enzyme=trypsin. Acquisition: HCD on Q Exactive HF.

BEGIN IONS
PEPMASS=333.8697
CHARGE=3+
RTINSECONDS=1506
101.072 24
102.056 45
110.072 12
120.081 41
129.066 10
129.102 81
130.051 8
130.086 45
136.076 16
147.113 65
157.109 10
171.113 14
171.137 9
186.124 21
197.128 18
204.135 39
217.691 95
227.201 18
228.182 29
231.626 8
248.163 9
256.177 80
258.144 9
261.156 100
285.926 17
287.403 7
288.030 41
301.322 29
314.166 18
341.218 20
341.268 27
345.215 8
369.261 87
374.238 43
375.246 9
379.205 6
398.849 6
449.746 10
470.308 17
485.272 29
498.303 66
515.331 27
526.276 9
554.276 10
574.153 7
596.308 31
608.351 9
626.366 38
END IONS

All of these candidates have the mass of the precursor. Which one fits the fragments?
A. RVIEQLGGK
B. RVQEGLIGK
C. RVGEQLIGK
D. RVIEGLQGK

The answer is A.

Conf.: almost certain, 99%
Fragment assignments: y3 261.156, b3 369.261, y1-H2O 129.102, b2 256.177, b4 498.303, y1 147.113, imm E 102.056, y1-NH3 130.086, y4 374.238, b2-NH3++ 120.081, y2 204.135, b5 626.366, a2 228.182, y5-NH3 485.272, a3 341.268, imm Q 101.072, y2-H2O 186.124, a4 470.308, internal LG 171.113, b5-H2O 608.351